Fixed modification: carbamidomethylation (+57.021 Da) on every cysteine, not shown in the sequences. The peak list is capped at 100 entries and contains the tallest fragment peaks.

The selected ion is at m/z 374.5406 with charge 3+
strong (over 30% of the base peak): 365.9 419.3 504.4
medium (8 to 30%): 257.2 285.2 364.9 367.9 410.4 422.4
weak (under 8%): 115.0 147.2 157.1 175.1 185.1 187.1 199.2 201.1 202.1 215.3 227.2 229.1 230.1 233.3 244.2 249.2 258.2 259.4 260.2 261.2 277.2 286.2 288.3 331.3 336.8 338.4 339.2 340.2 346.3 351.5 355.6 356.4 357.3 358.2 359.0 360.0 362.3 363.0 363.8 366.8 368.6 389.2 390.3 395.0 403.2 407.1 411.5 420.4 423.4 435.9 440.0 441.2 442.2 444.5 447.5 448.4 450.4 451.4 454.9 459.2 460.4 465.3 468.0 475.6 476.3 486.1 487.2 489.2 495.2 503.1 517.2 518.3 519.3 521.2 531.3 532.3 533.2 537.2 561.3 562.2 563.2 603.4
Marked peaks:
y1+ 175.1
y3+ 403.2
y7++ 419.3
y9++ 504.4
b2+ 115.0
b4+ 285.2
a4+ 257.2
Putative peptide: GGGIPHSIVER
Estimated confidence: fairly high, 95%
Other contenders: nothing close
Chemical formula: C48H80N16O15
Precursor mass error: +0.9 ppm
Matched intensity: 43%
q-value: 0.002

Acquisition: Species: Magallana gigas. enzyme=trypsin. Expect fragment mass errors of up to 0.5 m/z.